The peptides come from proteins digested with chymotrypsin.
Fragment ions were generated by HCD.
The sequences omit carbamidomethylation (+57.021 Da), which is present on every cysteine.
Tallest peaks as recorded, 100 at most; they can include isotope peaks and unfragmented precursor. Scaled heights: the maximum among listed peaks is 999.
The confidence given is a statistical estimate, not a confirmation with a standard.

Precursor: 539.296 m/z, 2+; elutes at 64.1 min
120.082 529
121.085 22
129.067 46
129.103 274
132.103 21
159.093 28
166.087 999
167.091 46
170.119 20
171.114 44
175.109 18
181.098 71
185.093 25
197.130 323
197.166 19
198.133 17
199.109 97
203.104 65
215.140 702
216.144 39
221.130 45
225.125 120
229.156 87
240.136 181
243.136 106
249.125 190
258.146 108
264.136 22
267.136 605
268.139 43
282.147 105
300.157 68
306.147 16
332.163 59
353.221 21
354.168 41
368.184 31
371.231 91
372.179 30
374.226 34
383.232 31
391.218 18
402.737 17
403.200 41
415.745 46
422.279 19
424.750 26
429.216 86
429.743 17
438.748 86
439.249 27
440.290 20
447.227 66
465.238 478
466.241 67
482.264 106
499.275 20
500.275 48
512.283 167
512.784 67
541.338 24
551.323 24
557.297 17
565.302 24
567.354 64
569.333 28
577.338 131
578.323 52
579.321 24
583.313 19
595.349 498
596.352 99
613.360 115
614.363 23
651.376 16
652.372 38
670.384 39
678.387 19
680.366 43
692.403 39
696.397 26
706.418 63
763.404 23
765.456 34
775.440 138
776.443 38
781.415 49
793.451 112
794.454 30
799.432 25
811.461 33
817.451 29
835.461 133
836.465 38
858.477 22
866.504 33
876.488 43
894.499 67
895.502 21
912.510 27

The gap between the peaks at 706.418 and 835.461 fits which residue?
Spacing 129.043 -> glutamate (E), residue mass 129.043.

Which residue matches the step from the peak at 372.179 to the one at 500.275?
That is a gap of 128.096, so it matches lysine (K) (residue mass 128.095).

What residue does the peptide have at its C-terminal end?
Residue: phenylalanine (F).

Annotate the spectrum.
166.09 y1, 267.14 y2, 368.18 y3, 465.24 y4, 578.32 y5, 706.42 y6, 835.46 y7, 243.14 b2, 372.18 b3, 500.28 b4, 613.36 b5, 811.46 b7, 912.51 b8, 249.13 y2-H2O, 447.23 y4-H2O, 817.45 y7-H2O, 225.13 b2-H2O, 354.17 b3-H2O, 482.26 b4-H2O, 595.35 b5-H2O, 692.40 b6-H2O, 793.45 b7-H2O, 894.50 b8-H2O, 215.14 a2, 171.11 PT-CO internal, 175.11 TT-CO internal, 181.10 PT-H2O internal, 185.09 TT-H2O internal, 199.11 PT internal, 203.10 TT internal, 240.14 EK-H2O internal, 258.15 EK internal, 282.15 PTT-H2O internal, 300.16 PTT internal, 353.22 IEK-H2O internal, 371.23 IEK internal, 440.29 KIPT internal, 120.08 imm(F), 121.09 imm(F)+i, 167.09 y1+i, 216.14 a2+i, 268.14 y2+i, 466.24 y4+i, 579.32 y5+i, 596.35 b5-H2O+i, 614.36 b5+i, 794.45 b7-H2O+i, 836.47 y7+i, 895.50 b8-H2O+i

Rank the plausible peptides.
EIEKIPTTF
Confidence: 99%

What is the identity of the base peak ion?
The identity of the m/z 166.087 peak is y1: the last residue (F), charge 1+.